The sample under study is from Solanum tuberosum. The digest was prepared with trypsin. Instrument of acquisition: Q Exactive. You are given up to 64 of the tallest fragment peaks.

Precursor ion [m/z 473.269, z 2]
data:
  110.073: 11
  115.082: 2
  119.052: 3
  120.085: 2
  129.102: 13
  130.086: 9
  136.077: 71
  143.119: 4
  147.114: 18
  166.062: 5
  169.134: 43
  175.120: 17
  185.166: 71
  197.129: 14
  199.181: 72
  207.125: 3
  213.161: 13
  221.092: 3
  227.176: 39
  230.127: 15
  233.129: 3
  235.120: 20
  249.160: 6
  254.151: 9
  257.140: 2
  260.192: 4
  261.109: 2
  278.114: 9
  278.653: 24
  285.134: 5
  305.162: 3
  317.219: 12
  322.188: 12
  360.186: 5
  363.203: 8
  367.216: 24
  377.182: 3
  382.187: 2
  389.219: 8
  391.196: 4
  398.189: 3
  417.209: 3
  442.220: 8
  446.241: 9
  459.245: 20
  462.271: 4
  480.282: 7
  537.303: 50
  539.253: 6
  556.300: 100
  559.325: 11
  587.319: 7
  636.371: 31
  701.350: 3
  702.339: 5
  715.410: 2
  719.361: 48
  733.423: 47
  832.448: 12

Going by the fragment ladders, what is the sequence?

The 2+ precursor ion, m/z 473.269, has neutral mass 944.523 Da.

y ladder, starting at 19.018 for water plus a proton, read from the C-terminus:
y1 175.120: +156.102 = R
y2 322.188: +147.068 = F
y3 459.245: +137.057 = H
y4 556.300: +97.055 = P
y5 719.361: +163.061 = Y
y6 832.448: +113.087 = L/I
From the end of the y ladder to the whole peptide (MH+): 113.08 = L/I

We match the spectrum to LLYPHFR, calculated mass 944.523 Da. The steps do not tell L from I, so the letters chosen there are not shown by the ladders.

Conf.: 0.99
Peak annotations: {"imm(H)": 110.073, "imm(Y)": 136.077, "y1": 175.120, "a2": 199.181, "internal PH-CO": 207.125, "b2": 227.176, "internal PH": 235.120, "internal HF-CO": 257.140, "y4++": 278.653, "internal HF": 285.134, "y2-NH3": 305.162, "y2": 322.188, "y5++": 360.186, "internal PHF": 382.187, "y3-NH3": 442.220, "y3": 459.245, "y4": 556.300, "y5-NH3": 702.339, "y5": 719.361, "y6": 832.448}